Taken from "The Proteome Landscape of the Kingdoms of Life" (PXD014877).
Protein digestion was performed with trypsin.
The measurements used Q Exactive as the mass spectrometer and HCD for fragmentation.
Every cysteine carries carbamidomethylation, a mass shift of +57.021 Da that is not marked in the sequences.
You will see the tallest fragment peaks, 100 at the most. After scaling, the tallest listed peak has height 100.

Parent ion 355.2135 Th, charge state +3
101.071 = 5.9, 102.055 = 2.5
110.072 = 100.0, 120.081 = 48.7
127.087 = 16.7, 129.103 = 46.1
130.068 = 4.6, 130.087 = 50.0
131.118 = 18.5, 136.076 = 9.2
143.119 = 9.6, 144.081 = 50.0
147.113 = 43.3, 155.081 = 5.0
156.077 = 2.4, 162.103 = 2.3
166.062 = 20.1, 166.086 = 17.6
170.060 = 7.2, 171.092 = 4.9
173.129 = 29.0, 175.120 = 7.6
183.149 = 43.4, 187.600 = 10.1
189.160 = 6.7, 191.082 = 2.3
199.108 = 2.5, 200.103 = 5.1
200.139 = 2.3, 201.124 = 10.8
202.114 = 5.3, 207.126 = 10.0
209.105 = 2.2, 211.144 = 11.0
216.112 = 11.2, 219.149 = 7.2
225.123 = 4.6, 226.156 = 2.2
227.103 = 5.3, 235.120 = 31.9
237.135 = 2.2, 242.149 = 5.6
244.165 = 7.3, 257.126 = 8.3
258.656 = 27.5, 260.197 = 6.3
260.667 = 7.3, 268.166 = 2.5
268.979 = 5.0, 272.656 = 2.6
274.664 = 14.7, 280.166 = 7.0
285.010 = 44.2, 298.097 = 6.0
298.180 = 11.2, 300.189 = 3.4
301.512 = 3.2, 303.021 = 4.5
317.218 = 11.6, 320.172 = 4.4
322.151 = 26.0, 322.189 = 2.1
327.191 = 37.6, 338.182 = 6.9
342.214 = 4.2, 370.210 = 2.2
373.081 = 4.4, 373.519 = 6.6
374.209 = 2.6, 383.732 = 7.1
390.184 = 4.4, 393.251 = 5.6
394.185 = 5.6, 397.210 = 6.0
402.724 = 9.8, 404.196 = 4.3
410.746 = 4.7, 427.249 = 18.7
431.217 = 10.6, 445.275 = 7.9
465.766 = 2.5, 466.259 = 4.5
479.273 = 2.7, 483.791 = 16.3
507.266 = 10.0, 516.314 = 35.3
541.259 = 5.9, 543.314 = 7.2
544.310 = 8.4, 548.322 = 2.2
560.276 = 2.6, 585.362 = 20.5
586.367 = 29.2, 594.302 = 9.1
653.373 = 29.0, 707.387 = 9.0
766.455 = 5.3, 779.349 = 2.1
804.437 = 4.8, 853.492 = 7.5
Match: PLSIHAQGIK (99%)
Mods: none
Chemical formula: C48H82N14O13
Matched intensity: 50%
Bonds covered: 9 of 9
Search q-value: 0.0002
Protein match: Coagulation factor V (F5, Q28107)
Residues: 109-118
Observed mass: 1062.619 Da
Peak assignments: imm. H at 110.072, y1-NH3 at 130.087, y1-H2O at 129.103, a2 at 183.149, y1 at 147.113, y6²⁺ at 327.191, y5 at 516.314, int LS-CO at 173.129, y6 at 653.373, y8²⁺ at 427.249, y9²⁺ at 483.791, b5²⁺ at 274.664, y3 at 317.218, b3 at 298.180, b2 at 211.144, int LS at 201.124, b8²⁺ at 402.724, int AQG at 257.126, y4 at 445.275, y8 at 853.492, y7²⁺ at 383.732, b3-H2O at 280.166, int SIH at 338.182, y2 at 260.197, imm. Q at 101.071, b4-H2O at 393.251, int HAQG at 394.185, y7 at 766.455, int AQ at 200.103, b8 at 804.437, int SIH-H2O at 320.172, y3-NH3 at 300.189, b7²⁺ at 374.209, int AQGI at 370.210, int HA at 209.105, b5 at 548.322, int IHA at 322.189